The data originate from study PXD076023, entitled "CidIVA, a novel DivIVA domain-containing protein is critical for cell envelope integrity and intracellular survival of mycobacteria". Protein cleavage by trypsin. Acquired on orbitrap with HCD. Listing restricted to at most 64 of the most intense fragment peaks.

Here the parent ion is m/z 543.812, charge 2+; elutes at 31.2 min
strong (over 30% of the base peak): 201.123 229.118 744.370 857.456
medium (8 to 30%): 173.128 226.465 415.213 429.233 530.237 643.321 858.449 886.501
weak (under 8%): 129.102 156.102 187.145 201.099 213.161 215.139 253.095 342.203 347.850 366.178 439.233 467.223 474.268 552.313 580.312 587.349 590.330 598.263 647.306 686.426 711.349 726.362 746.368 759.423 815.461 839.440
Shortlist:
1. TVAEVLAVER 98%
Mods: none
Monoisotopic mass: 1085.6081 Da
Backbone bonds with an ion: 5 of 9
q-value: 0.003
Neutral mass: 1085.609 Da
Order not shown by the fragments: T1-V2, A7-R10
Peak identities:
ion	m/z
b2	201.123
a2	173.128
y8	886.501
y5	587.349
y7	815.461
y6	686.426
y4	474.268
internal EVL	342.203